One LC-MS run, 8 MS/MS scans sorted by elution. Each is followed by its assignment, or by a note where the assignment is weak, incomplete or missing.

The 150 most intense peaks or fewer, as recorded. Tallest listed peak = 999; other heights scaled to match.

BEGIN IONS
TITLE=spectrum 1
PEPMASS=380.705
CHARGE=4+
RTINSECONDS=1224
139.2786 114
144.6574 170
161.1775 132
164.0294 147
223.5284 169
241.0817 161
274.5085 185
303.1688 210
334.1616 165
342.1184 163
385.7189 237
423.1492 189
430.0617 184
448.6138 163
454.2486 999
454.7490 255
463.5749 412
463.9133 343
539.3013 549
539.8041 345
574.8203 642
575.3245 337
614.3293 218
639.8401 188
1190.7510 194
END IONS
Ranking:
1. LEEAGLHRPQVDR | probable
Bond coverage: 5 of 12; Source protein: Esterase EstB (estB, A0A0D8FW47); Neutral mass: 1518.791 Da; Specificity: one end was not made by the enzyme
Ion assignments:
ion	m/z
y7+++	303.1688
y6++	385.7189
y7++	454.2486
y7++ iso1	454.7490
y9++	539.3013
y9++ iso1	539.8041
y10++	574.8203
y10++ iso1	575.3245
y5	614.3293

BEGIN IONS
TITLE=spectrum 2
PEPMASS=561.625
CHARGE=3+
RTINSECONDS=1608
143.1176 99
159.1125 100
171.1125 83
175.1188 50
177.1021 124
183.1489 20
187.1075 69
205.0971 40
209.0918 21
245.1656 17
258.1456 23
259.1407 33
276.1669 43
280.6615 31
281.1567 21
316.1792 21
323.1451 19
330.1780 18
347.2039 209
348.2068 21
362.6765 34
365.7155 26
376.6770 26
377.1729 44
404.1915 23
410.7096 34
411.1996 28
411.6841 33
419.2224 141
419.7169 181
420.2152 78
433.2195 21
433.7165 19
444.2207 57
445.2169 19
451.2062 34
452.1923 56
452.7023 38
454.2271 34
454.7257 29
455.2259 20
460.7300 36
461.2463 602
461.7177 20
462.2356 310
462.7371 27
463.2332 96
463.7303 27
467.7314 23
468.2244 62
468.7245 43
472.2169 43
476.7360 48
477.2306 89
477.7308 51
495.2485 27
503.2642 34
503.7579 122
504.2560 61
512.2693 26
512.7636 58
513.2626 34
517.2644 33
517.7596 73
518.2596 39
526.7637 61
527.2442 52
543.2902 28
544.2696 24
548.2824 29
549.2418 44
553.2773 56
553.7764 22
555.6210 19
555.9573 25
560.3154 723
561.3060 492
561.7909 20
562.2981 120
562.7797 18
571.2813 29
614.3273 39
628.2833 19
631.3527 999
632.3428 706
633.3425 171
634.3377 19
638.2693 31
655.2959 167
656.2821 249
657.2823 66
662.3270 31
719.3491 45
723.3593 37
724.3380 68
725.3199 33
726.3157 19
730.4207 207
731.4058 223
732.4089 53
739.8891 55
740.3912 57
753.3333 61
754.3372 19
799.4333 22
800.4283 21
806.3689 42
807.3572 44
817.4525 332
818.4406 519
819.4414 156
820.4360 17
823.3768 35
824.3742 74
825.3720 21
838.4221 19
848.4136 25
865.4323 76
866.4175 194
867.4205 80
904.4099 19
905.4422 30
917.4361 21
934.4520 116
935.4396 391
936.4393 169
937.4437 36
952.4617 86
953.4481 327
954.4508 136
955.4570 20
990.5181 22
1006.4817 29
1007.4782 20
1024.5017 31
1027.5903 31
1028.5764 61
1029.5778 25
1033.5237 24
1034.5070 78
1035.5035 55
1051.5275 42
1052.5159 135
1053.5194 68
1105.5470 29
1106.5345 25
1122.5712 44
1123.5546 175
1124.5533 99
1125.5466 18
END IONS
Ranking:
1. GFANHQ(deam)PLSVAVNATR | likely
2. GFAN(deam)HQPLSVAVNATR | unlikely
Same sequence; the site is what is uncertain.
Source protein: Transport permease protein (drrB, A0A0D8FX84); Neutral mass: 1681.853 Da
Ion assignments for the first candidate:
ion	m/z
int. VA-CO	143.1176
int. SV-CO	159.1125
int. VA	171.1125
y1	175.1188
a2	177.1021
int. SV	187.1075
b2	205.0971
int. SVA	258.1456
y2-NH3	259.1407
y2	276.1669
y5++	280.6615
y6++	316.1792
int. ANH	323.1451
y3-NH3	330.1780
y3	347.2039
y3 iso1	348.2068
y7++	365.7155
b7++	377.1729
y4-NH3	444.2207
int. ANHQ(deam)	452.1923
y4	461.2463
b9-H2O++	468.2244
b9-H2O++ iso1	468.7245
b9++	477.2306
b9++ iso1	477.7308
b10-H2O++	517.7596
b10-H2O++ iso1	518.2596
b10++	526.7637
y5-NH3	543.2902
b11-H2O++	553.2773
b11-H2O++ iso1	553.7764
parent-H2O+++	555.6210
parent-H2O+++ iso1	555.9573
y6-NH3	614.3273
a6	628.2833
y6	631.3527
b6-H2O	638.2693
b6	656.2821
b6 iso1	657.2823
y7	730.4207
y14++	739.8891
y14++ iso1	740.3912
b7	753.3333
b7 iso1	754.3372
y8	817.4525
a8	838.4221
b8-H2O	848.4136
b8	866.4175
b8 iso1	867.4205
b9-H2O	935.4396
b9-H2O iso1	936.4393
b9-H2O iso2	937.4437
b9	953.4481
b9 iso1	954.4508
b9 iso2	955.4570
y10	1027.5903
b10-H2O	1034.5070
b10-H2O iso1	1035.5035
b10	1052.5159
b10 iso1	1053.5194
b11-H2O	1105.5470
b11-NH3	1106.5345
b11	1123.5546
b11 iso1	1124.5533

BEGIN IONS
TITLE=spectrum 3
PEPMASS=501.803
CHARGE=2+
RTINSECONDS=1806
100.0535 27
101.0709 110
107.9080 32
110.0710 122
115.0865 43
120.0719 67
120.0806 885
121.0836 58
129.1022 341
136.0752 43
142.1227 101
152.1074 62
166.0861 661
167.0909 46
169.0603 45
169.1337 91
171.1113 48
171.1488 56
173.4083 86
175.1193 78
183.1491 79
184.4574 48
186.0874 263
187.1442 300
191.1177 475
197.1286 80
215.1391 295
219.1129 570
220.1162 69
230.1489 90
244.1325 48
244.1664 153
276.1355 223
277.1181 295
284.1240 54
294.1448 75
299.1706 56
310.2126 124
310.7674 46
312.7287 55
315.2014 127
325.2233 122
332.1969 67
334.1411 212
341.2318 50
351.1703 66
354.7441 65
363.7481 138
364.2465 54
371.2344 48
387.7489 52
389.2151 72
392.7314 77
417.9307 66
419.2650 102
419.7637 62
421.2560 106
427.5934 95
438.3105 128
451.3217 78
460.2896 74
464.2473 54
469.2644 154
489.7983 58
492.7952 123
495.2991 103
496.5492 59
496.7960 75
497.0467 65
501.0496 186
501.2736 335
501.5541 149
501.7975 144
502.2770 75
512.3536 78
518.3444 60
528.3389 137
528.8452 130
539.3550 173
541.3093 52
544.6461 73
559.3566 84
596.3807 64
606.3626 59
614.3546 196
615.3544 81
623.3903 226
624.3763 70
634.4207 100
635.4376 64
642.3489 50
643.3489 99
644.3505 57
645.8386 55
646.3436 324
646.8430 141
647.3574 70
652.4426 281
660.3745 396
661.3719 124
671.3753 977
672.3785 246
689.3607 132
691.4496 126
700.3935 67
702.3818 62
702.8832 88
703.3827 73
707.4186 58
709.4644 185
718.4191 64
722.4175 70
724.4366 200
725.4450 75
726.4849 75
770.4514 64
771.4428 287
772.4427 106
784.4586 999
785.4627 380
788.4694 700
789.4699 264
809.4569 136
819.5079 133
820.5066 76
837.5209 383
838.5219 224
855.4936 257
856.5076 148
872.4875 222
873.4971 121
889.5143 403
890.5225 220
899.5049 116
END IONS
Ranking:
1. LTKPVLGQF | confident
Bond coverage: 7 of 8; Source protein: Large ribosomal subunit protein uL3 (rplC, A0A0D8FYR0); Neutral mass: 1001.591 Da; Specificity: one end was not made by the enzyme
Ion assignments:
ion	m/z
immonium Q	101.0709
immonium F	120.0806
immonium F iso1	121.0836
y1	166.0861
y1 iso1	167.0909
a2	187.1442
b2-H2O	197.1286
b2	215.1391
y2-H2O	276.1355
y2-NH3	277.1181
y2	294.1448
int. LGQ	299.1706
int. PVL	310.2126
b3-H2O	325.2233
y3-NH3	334.1411
y3	351.1703
b8++	419.2650
b8++ iso1	419.7637
int. KPVL	438.3105
y4	464.2473
parent-H2O++	492.7952
b5	539.3550
b6-H2O	634.4207
y6-NH3	643.3489
y6-NH3 iso1	644.3505
b6	652.4426
y6	660.3745
y6 iso1	661.3719
b7-H2O	691.4496
b7	709.4644
y7-NH3	771.4428
y7-NH3 iso1	772.4427
y7	788.4694
y7 iso1	789.4699
b8-H2O	819.5079
b8-H2O iso1	820.5066
b8	837.5209
b8 iso1	838.5219
y8-NH3	872.4875
y8-NH3 iso1	873.4971
y8	889.5143
y8 iso1	890.5225

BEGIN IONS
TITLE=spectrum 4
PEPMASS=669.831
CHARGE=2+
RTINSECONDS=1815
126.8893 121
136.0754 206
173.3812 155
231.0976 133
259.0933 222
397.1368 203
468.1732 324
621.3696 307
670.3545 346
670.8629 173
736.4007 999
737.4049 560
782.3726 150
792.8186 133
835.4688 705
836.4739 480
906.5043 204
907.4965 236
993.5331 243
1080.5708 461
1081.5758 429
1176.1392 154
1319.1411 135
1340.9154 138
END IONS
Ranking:
1. EESSAVDTFVVR | confident
Bond coverage: 6 of 11; Source protein: PspA-associated domain-containing protein (FEAC_03820, A0A0D8FYD5); Neutral mass: 1337.647 Da; Specificity: one end was not made by the enzyme
Ion assignments:
ion	m/z
a2	231.0976
b2	259.0933
y5	621.3696
y6	736.4007
y6 iso1	737.4049
y7	835.4688
y7 iso1	836.4739
y8	906.5043
y9	993.5331
y10	1080.5708
y10 iso1	1081.5758

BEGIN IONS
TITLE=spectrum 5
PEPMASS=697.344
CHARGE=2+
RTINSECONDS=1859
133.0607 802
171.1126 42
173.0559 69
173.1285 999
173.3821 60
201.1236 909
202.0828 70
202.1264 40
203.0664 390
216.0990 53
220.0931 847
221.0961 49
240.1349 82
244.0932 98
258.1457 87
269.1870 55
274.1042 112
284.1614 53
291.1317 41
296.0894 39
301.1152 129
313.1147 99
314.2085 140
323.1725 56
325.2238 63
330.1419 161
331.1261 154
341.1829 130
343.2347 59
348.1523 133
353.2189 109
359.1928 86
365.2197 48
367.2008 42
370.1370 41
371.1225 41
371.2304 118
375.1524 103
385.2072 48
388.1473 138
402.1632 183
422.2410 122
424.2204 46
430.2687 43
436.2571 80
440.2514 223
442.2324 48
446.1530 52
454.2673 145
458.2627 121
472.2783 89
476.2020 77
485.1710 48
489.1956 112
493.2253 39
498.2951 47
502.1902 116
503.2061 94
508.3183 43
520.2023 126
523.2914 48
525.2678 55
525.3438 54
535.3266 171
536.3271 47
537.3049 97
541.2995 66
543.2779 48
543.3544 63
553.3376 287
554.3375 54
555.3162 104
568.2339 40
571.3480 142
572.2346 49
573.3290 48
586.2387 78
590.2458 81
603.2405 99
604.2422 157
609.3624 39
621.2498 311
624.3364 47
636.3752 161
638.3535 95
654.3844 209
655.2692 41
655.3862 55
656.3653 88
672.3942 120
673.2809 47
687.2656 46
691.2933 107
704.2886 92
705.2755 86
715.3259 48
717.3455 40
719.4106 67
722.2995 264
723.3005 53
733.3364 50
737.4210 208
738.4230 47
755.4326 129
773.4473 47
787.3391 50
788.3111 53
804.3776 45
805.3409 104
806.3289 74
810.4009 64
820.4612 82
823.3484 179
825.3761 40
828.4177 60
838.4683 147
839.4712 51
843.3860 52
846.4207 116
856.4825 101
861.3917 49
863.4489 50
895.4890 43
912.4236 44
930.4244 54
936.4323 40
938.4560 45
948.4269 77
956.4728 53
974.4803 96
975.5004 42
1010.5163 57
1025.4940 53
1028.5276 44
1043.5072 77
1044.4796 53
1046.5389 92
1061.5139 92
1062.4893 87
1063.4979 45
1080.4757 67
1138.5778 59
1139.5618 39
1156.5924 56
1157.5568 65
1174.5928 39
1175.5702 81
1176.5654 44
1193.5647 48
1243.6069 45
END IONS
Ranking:
1. TVLGSLTTTGDQSN | confident
Bond coverage: 11 of 13; Source protein: Uncharacterized protein (FEAC_09450, A0A0D8FVC6); Neutral mass: 1392.673 Da; Specificity: one end was not made by the enzyme
Ion assignments:
ion	m/z
y1	133.0607
int. LG	171.1126
int. GD	173.0559
a2	173.1285
b2	201.1236
y2-H2O	202.0828
b2 iso1	202.1264
y2-NH3	203.0664
int. QS	216.0990
y2	220.0931
y2 iso1	221.0961
int. LGS-H2O	240.1349
int. DQ	244.0932
int. LGS	258.1457
int. TGD	274.1042
int. GDQ	301.1152
b3	314.2085
y3-H2O	330.1419
y3-NH3	331.1261
a4	343.2347
y3	348.1523
b4-H2O	353.2189
int. GSLT	359.1928
b4	371.2304
int. TTGD	375.1524
int. GDQS	388.1473
int. TGDQ	402.1632
a5	430.2687
b5-H2O	440.2514
y4-NH3	446.1530
b5	458.2627
y5-H2O	502.1902
y5	520.2023
a6	543.3544
b6-H2O	553.3376
b6-H2O iso1	554.3375
b6	571.3480
y6-H2O	603.2405
y6	621.2498
b7-H2O	654.3844
b7-H2O iso1	655.3862
b7	672.3942
y7-H2O	704.2886
y7-NH3	705.2755
y7	722.2995
y7 iso1	723.3005
b8-H2O	755.4326
b8	773.4473
y8-H2O	805.3409
y8	823.3484
b9-H2O	856.4825
y9	936.4323
b11-H2O	1028.5276
b11	1046.5389
y11	1080.4757
b12-H2O	1156.5924
b12	1174.5928
y12	1193.5647

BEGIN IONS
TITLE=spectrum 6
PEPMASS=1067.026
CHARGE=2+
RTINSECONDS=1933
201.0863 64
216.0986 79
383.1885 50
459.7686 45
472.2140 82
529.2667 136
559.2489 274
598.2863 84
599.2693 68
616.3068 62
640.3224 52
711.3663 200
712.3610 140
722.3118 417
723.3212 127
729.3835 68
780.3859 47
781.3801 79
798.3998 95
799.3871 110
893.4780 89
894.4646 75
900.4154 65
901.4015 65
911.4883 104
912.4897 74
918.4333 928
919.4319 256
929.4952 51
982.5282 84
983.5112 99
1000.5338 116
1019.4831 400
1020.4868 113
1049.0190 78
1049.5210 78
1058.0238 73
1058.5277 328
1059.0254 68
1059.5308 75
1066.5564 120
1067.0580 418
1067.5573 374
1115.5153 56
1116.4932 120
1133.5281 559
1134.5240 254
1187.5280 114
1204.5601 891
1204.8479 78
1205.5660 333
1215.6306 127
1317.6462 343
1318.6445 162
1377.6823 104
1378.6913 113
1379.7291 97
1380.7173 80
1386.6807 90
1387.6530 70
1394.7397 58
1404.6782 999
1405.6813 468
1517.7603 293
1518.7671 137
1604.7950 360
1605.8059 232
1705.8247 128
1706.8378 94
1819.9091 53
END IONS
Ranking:
1. AELNTSLSLANTPVYSN(-nh3)NNK | unlikely
2. AELNTSLSLANTPVYSNN(-nh3)NK | unlikely
3. AELNTSLSLANTPVYSNNN(-nh3)K | unlikely
Same sequence; the site is what is uncertain.
Neutral mass: 2132.037 Da
Ion assignments for the first candidate:
ion	m/z
b2	201.0863
int. NT	216.0986
y4	472.2140
b5	529.2667
y5	559.2489
b6-H2O	598.2863
b6-NH3	599.2693
b7-H2O	711.3663
b7-NH3	712.3610
y6	722.3118
y6 iso1	723.3212
b7	729.3835
b8-H2O	798.3998
b8-NH3	799.3871
y8-H2O	900.4154
y8-NH3	901.4015
b9-H2O	911.4883
b9-H2O iso1	912.4897
y8	918.4333
y8 iso1	919.4319
b9	929.4952
b10-H2O	982.5282
b10-NH3	983.5112
b10	1000.5338
y9	1019.4831
y9 iso1	1020.4868
parent-H2O++	1058.0238
y10-H2O	1115.5153
y10-NH3	1116.4932
y10	1133.5281
y10 iso1	1134.5240
y11-NH3	1187.5280
y11	1204.5601
y11 iso1	1205.5660
b12	1215.6306
y12	1317.6462
y12 iso1	1318.6445
y13-H2O	1386.6807
y13-NH3	1387.6530
y13	1404.6782
y13 iso1	1405.6813
y14	1517.7603
y14 iso1	1518.7671
y15	1604.7950
y15 iso1	1605.8059

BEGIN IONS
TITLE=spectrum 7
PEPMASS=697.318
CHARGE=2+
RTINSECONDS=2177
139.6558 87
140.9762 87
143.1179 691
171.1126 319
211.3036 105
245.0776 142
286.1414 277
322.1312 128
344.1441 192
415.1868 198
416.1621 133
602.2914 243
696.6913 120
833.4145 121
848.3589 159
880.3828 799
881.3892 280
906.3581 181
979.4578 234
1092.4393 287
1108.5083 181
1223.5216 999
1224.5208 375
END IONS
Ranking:
1. AVDEVYDHFGEL | probable
Bond coverage: 5 of 11; Source protein: Gluconate 5-dehydrogenase (gno, A0A0D8FTQ0); Neutral mass: 1392.621 Da; Specificity: one end was not made by the enzyme
Ion assignments:
ion	m/z
a2	143.1179
b2	171.1126
int. DE	245.0776
b3	286.1414
int. VDE	344.1441
b4	415.1868
y5	602.2914
y7	880.3828
y7 iso1	881.3892
y8	979.4578
y9	1108.5083
y10	1223.5216
y10 iso1	1224.5208

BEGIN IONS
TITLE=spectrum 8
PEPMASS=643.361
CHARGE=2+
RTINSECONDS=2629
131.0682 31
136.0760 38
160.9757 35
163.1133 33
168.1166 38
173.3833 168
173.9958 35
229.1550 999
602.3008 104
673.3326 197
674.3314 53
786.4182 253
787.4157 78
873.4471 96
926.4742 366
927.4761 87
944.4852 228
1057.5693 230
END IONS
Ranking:
1. STYLHAISALPL | confident
Bond coverage: 5 of 11; Source protein: Long-chain-fatty-acid--CoA ligase (FEAC_23600, A0A0D8FRX7); Neutral mass: 1284.707 Da; Specificity: one end was not made by the enzyme
Ion assignments:
ion	m/z
immonium Y	136.0760
y2	229.1550
b6	673.3326
b6 iso1	674.3314
b7	786.4182
b7 iso1	787.4157
b8	873.4471
b9-H2O	926.4742
b9-H2O iso1	927.4761
b9	944.4852
b10	1057.5693

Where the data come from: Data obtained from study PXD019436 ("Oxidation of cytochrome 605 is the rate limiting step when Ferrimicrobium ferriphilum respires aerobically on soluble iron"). The sample under study is from Ferrimicrobium acidiphilum DSM 19497. Sample conditions: strain: DSM 19497; material: cells. enzyme=trypsin. Instrument used: Orbitrap Fusion. Fragmentation used: HCD.